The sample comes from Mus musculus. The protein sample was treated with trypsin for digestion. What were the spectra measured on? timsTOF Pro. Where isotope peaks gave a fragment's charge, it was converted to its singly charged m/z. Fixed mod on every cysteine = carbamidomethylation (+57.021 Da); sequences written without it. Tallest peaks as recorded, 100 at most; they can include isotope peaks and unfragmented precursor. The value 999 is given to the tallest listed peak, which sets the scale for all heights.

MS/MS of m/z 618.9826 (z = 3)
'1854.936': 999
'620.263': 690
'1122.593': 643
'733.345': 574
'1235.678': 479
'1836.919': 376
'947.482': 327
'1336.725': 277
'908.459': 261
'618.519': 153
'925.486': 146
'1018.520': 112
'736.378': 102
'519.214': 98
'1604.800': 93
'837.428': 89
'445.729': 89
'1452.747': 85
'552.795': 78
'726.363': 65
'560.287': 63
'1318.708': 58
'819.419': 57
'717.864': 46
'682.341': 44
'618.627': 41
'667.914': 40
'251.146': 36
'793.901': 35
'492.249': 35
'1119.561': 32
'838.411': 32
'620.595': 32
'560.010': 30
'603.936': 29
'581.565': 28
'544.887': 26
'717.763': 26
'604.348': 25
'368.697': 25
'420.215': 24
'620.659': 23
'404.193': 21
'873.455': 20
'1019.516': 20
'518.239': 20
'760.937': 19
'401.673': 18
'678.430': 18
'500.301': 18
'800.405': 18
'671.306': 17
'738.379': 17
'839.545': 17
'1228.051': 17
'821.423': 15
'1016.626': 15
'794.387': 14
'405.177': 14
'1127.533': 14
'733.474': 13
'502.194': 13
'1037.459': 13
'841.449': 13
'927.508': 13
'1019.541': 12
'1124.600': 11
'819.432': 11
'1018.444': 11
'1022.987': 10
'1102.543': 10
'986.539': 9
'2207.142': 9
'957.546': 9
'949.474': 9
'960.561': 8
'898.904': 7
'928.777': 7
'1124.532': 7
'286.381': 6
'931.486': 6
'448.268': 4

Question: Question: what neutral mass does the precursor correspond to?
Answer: With 1.00728 as the proton mass, (m/z − 1.00728) × 3 = 1853.926 Da.

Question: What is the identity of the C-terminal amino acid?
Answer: Arginine, i.e. R.

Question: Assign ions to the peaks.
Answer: 404.193 is y3 +DNR, 519.214 is y4 +D, 733.345 is y6 +IT, 947.482 is y7 +K[hydroxyisobutyryl], 1018.520 is y8 +A, 1119.561 is y9 +T, 560.287 is y9++, 682.341 is y11++ +PF, 1604.800 is y14 +PGS, 251.146 is b2 +HI, 492.249 is b5 +PGS, 736.378 is b7 +PF, 368.697 is b7++, 837.428 is b8 +T, 908.459 is b9 +A, 1122.593 is b10 +K[hydroxyisobutyryl], 1235.678 is b11 +I, 1336.725 is b12 +T, 502.194 is y4-NH3, 1102.543 is y9-NH3, 793.901 is y14-H2O++, 794.387 is y14-NH3++, 819.419 is b8-H2O, 445.729 is b9-H2O++, 552.795 is b10-H2O++, 1318.708 is b12-H2O, 717.864 is b13-NH3++, 1854.936 is precursor, 1019.516 is y8 13C

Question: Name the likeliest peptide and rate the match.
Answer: HIPGSPFTAK[hydroxyisobutyryl]ITDDNR
Confidence: high, 90%

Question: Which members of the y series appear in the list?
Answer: y3, y4, y6, y7, y8, y9, y11 and y14.

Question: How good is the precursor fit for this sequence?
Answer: The calculated value is m/z 618.9830, and the resulting error is -0.6 ppm.